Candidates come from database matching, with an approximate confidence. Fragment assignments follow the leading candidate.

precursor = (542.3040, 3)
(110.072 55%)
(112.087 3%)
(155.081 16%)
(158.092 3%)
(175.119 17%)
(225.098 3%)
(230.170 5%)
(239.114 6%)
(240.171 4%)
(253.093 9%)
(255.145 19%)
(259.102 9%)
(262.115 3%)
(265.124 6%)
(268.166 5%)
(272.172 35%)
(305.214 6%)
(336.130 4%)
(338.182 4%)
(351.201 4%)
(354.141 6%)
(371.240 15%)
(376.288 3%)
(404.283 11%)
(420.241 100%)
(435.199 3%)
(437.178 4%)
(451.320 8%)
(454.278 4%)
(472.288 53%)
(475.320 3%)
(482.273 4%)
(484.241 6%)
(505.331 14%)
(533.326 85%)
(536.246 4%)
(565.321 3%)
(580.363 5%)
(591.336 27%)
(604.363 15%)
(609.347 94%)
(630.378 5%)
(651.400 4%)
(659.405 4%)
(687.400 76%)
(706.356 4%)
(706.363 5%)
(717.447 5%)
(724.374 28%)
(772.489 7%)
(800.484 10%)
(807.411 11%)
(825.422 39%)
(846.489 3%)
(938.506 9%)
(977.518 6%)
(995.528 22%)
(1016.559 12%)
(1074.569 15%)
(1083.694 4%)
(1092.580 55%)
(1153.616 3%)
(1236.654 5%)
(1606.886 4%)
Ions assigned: 175.119 [y1 +R]; 272.172 [y2 +P]; 371.240 [y3 +V]; 472.288 [y4 +T]; 609.347 [y5 +H]; 724.374 [y6 +D]; 825.422 [y7 +T]; 938.506 [y8 +L]; 995.528 [y9 +G]; 1092.580 [y10 +P]; 420.241 [b1 +(tmtpro)-D]; 533.326 [b2 +I]; 630.378 [b3 +P]; 687.400 [b4 +G]; 800.484 [b5 +L]; 1016.559 [b7 +TD]; 1153.616 [b8 +H]; 158.092 [y1-NH3]; 255.145 [y2-NH3]; 454.278 [y4-H2O]; 591.336 [y5-H2O]; 706.363 [y6-H2O]; 807.411 [y7-H2O]; 977.518 [y9-H2O]; 1074.569 [y10-H2O]; 1236.654 [b9-H2O]; 505.331 [a2]; 659.405 [a4]; 772.489 [a5]; 155.081 [PG internal]; 225.098 [DH-CO internal]; 239.114 [HT internal]; 253.093 [DH internal]; 268.166 [IPG internal]; 336.130 [TDH-H2O internal]; 338.182 [HTV internal]; 354.141 [TDH internal]; 484.241 [PGLTD internal]; 110.072 [immonium H]; 112.087 [immonium R-NH3]; 305.214 [tag ion]
Top candidate: (tmtpro)-DIPGLTDHTVPR (99%)
Mods: a TMTpro tag on the N-terminus
Elemental formula: C65[13C]7H118N18[15N]2O22
Monoisotopic mass: 1623.8905 Da
Precursor error: -0.2 ppm
Bonds covered: 11 of 11
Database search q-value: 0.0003
From protein: 40S ribosomal protein S6 (RPS6, A0A9F2KVU3)
Position in protein: 120-131
Neutral mass: 1623.890 Da

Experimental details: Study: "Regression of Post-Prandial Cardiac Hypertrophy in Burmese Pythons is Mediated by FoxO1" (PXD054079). The analysed material came from Python bivittatus. Recorded for this sample: material: heart ventricle tissue; mixed: pooled feeding timepoints (TMT multiplex). Digestion: trypsin. The data come from Q Exactive HF-X. The software merged each recognised isotope cluster into one peak at charge 1.